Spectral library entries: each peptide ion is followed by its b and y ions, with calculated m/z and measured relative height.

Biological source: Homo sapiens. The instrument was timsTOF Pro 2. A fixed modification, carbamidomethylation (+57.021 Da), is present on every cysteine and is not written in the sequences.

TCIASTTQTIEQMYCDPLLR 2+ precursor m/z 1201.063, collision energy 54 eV
401.287 → 66 [y3]
446.207 → 83 [b4]
498.340 → 50 [y4]
613.367 → 85 [y5]
634.286 → 82 [b6]
773.397 → 64 [y6]
863.393 → 68 [b8]
936.461 → 54 [y7]
964.440 → 53 [b9]
1067.501 → 43 [y8]
1195.560 → 41 [y9]
1334.626 → 100 [b12]
1437.687 → 67 [y11]
1538.734 → 94 [y12]

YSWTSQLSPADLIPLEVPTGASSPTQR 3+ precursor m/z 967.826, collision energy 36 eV
404.225 → 98 [y3]
501.254 → 74 [y10(2+)]
501.278 → 67 [y4]
550.788 → 60 [y11(2+)]
588.310 → 58 [y5]
625.262 → 61 [b5]
671.852 → 100 [y13(2+)]
675.342 → 49 [y6]
720.378 → 93 [y14(2+)]
746.379 → 41 [y7]
753.320 → 44 [b6]
803.401 → 6 [y8]
866.404 → 37 [b7]
953.436 → 10 [b8]
1001.501 → 41 [y10]
1100.569 → 11 [y11]
1229.612 → 22 [y12]
1236.553 → 50 [b11]
1349.637 → 31 [b12]
1439.749 → 32 [y14]
1462.721 → 16 [b13]

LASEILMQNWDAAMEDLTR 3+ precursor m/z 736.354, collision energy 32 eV
382.684 → 69 [y6(2+)]
401.203 → 32 [b4]
504.278 → 43 [y4]
514.287 → 84 [b5]
627.371 → 13 [b6]
633.320 → 47 [y5]
725.325 → 49 [y12(2+)]
758.412 → 72 [b7]
764.361 → 66 [y6]
790.845 → 54 [y13(2+)]
835.398 → 56 [y7]
847.387 → 57 [y14(2+)]
886.470 → 39 [b8]
906.435 → 78 [y8]
1000.513 → 34 [b9]
1021.462 → 100 [y9]
1321.584 → 41 [y11]

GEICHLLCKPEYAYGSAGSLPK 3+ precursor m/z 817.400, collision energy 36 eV
244.166 → 61 [y2]
597.245 → 82 [b5]
670.330 → 100 [y13(2+)]
710.329 → 31 [b6]
823.413 → 69 [b7]
867.903 → 93 [b14(2+)]
950.494 → 27 [y10]
983.444 → 63 [b8]

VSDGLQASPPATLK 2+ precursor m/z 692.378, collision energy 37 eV
359.156 → 100 [b4]
472.240 → 82 [b5]
529.334 → 46 [y5]
600.299 → 41 [b6]
626.387 → 91 [y6]
671.336 → 47 [b7]
713.419 → 79 [y7]
784.456 → 68 [y8]
855.421 → 34 [b9]
912.515 → 48 [y9]
1025.599 → 36 [y10]

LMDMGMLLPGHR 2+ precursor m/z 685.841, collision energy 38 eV
360.159 → 33 [b3]
369.199 → 52 [y3]
466.252 → 45 [y4]
491.199 → 58 [b4]
548.221 → 28 [b5]
579.336 → 100 [y5]
679.261 → 36 [b6]
692.420 → 71 [y6]
792.345 → 53 [b7]
823.461 → 33 [y7]
880.482 → 24 [y8]
1011.523 → 4 [y9]
1126.550 → 29 [y10]
1257.590 → 31 [y11]

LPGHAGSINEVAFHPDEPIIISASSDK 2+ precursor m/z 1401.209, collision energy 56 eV
533.283 → 67 [b6]
594.273 → 89 [y6]
707.357 → 55 [y7]
733.399 → 60 [b8]
847.442 → 11 [b9]
976.485 → 70 [b10]
1030.578 → 17 [y10]
1146.590 → 79 [b12]
1293.659 → 63 [b13]
1371.700 → 63 [y13]
1430.718 → 100 [b14]

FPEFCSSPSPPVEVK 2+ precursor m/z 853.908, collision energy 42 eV
375.224 → 51 [y3]
521.239 → 57 [b4]
571.345 → 56 [y5]
668.398 → 58 [y6]
681.270 → 73 [b5]
768.302 → 41 [b6]
852.483 → 100 [y8]
855.334 → 99 [b7]
939.515 → 33 [y9]
952.387 → 50 [b8]
1026.547 → 87 [y10]
1186.577 → 75 [y11]
1333.646 → 29 [y12]
1560.704 → 83 [b14]

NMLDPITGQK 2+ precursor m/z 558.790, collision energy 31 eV
332.193 → 62 [y3]
359.175 → 30 [b3]
433.241 → 62 [y4]
571.254 → 69 [b5]
643.377 → 100 [y6]
758.404 → 48 [y7]
871.488 → 41 [y8]
970.466 → 28 [b9]

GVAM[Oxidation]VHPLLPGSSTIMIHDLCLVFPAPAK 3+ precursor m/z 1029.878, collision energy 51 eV
315.203 → 99 [y3]
483.293 → 48 [y5]
611.297 → 81 [b6]
630.361 → 54 [y6]
740.903 → 100 [y13(2+)]
934.518 → 77 [b9]
1115.628 → 46 [y10]
1123.560 → 50 [b21(2+)]
1230.655 → 60 [y11]
1239.168 → 54 [y23(2+)]
1303.171 → 17 [b24(2+)]
1607.828 → 43 [b16]